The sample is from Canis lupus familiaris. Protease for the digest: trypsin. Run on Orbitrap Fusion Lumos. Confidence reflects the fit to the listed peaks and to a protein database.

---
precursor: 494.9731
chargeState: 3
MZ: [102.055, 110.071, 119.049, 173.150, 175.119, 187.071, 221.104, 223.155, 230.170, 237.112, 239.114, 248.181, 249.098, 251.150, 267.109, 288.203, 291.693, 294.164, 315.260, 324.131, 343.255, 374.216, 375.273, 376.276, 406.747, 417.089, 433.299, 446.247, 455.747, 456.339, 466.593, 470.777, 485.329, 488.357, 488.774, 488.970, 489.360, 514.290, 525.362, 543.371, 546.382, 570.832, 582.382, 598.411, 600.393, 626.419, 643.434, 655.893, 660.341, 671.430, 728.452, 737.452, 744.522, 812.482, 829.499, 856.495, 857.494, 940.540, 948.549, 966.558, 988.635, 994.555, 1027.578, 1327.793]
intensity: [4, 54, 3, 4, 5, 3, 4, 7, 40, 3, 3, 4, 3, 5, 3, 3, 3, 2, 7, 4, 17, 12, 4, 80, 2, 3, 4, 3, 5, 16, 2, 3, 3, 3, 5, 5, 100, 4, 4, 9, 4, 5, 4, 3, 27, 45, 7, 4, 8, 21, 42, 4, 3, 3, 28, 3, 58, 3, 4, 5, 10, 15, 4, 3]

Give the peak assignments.
376.276 -> y1, 489.360 -> y2, 626.419 -> y3, 812.482 -> y5, 406.747 -> y5^2, 940.540 -> y7, 470.777 -> y7^2, 1027.578 -> y8, 514.290 -> y8^2, 570.832 -> y9^2, 343.255 -> b1, 456.339 -> b2, 543.371 -> b3, 600.393 -> b4, 671.430 -> b5, 728.452 -> b6, 857.494 -> b7, 994.555 -> b8, 737.452 -> y4-18, 525.362 -> b3-18, 582.382 -> b4-18, 488.774 -> b8-18^2, 315.260 -> a1, 643.434 -> a5, 829.499 -> a7, 966.558 -> a8, 488.970 -> parent-18^3, 187.071 -> internal-GE, 223.155 -> internal-HL-28, 239.114 -> internal-EH-28, 249.098 -> internal-EH-18, 251.150 -> internal-HL, 267.109 -> internal-EH, 324.131 -> internal-GEH, 102.055 -> immonium E, 110.071 -> immonium H, 230.170 -> tag ion

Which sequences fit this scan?
[+229.1629]-LLSGAGEHLK[+229.1629] [0.99]

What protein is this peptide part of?
Myosin-9 (MYH9, Q258K2), residues 280 to 289; number of other genes with the same peptide: 1.

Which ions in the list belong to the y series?
y1, y2, y3, y5, y7, y8 and y9.

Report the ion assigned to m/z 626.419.
m/z 626.419 = y3; the last 3 residues (HLK), charge 1+.

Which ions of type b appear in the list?
b1, b2, b3, b4, b5, b6, b7 and b8.